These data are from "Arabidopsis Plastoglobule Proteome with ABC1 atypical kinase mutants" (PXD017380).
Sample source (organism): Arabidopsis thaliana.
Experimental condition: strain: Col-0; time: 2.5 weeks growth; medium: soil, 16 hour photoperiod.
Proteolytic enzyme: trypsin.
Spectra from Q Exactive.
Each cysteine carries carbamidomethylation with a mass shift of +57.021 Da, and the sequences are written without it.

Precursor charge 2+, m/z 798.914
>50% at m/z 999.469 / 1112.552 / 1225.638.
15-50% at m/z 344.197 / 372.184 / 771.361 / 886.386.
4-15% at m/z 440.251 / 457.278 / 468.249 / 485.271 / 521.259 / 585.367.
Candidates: {"GSNIIILDSYTDSAK": "90%"}
Mods: none; Intensity explained: 95%; Bond coverage: 6 of 14; Measured neutral mass: 1595.813 Da
Fragment annotation:
521.26 y5+
771.36 y7+
886.39 y8+
999.47 y9+
1112.55 y10+
1225.64 y11+
372.18 b4+
485.27 b5+
468.25 b5-NH3+
344.20 a4+
457.28 a5+